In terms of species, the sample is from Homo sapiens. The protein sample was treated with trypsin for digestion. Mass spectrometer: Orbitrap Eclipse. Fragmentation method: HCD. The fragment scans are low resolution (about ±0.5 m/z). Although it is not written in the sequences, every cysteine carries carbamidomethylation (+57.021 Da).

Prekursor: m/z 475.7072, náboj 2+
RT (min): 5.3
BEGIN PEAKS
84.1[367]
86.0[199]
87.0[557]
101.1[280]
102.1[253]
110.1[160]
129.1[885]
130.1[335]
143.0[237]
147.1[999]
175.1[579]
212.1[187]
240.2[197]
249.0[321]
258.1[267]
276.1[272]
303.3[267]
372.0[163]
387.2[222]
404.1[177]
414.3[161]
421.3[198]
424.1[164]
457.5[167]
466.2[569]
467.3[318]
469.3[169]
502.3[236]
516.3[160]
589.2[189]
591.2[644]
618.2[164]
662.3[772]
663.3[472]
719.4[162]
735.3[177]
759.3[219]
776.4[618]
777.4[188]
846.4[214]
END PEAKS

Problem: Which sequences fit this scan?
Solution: SSNADAEEK
Estimated confidence: 0.99

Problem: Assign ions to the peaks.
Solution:
  129.1 y1-H2O
  147.1 y1 or a2
  175.1 b2
  258.1 y2-H2O
  276.1 y2
  387.2 y3-H2O
  466.2 prec-H2O²⁺
  591.2 y5
  662.3 y6
  759.3 y7-NH3
  776.4 y7
  777.4 y7 13C
  846.4 y8-NH3

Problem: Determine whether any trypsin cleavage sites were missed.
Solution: Missed sites: 0.

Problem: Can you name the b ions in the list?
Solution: b2.

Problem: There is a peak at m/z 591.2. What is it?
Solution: The signal at m/z 591.2 is annotated y5: the last 5 residues (DAEEK), charge 1+.